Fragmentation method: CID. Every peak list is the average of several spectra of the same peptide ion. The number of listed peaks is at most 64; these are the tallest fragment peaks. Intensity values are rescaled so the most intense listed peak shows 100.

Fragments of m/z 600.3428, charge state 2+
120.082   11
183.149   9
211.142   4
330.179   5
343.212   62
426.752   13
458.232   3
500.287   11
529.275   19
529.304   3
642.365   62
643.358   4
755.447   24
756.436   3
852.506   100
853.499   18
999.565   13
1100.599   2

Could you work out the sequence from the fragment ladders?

The precursor at m/z 600.3428, charge 2+, has a neutral mass of 1198.671 Da.

y ions in order from the C-terminus, measured from water plus a proton (19.018):
y(n) 343.212: +324.194 = residues not identified by this step
y(n) 458.232: +115.020 = D
y(n) 529.275: +71.043 = A
y(n) 642.365: +113.090 = L/I
y(n) 755.447: +113.082 = L/I
y(n) 852.506: +97.059 = P
y(n) 999.565: +147.059 = F
y(n) 1100.599: +101.034 = T
Between the last y ion and the whole peptide (MH+): 99.08 = V

From these steps alone: VTFPLLAD[324.194 Da]. Mass does not tell L from I, so L stands for either.

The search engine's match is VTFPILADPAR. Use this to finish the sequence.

- PAR: calculated 324.191, observed 324.194
The whole peptide comes to 1198.671 Da, against 1198.671 measured.

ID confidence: 99%
Labelled peaks: immonium F = 120.08 | internal-PI-CO = 183.15 | internal-PI = 211.14 | b3-H2O = 330.18 | y3 = 343.21 | y8²⁺ = 426.75 | y4 = 458.23 | y9²⁺ = 500.29 | y5 = 529.28 | y6 = 642.37 | y6 13C = 643.36 | y7 = 755.45 | y8 = 852.51 | y8 13C = 853.50 | y9 = 999.57 | y10 = 1100.60